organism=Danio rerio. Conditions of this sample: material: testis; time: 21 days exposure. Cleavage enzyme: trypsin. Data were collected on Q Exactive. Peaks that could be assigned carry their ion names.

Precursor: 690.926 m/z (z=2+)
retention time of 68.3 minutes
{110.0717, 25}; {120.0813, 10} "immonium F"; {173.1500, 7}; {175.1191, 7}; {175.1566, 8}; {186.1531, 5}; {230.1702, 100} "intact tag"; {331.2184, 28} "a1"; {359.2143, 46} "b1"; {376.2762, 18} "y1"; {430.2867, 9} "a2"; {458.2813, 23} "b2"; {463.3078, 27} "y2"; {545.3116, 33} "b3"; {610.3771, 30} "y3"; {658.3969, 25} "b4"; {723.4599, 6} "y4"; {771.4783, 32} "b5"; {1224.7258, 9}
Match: [+229.1629]-EVSLLFSK[+229.1629] [0.99]
Chemical formula: C59[13C]8H111N11[15N]2O17
Calculated monoisotopic mass: 1379.8430 Da
Share of listed intensity explained: 86%
Cleavages seen: 7 of 7
Protein match: Testis-expressed protein 12 (tex12, A0AB32T1T8)
Protein positions: 63-70
Organism: Danio rerio
Observed mass: 1379.837 Da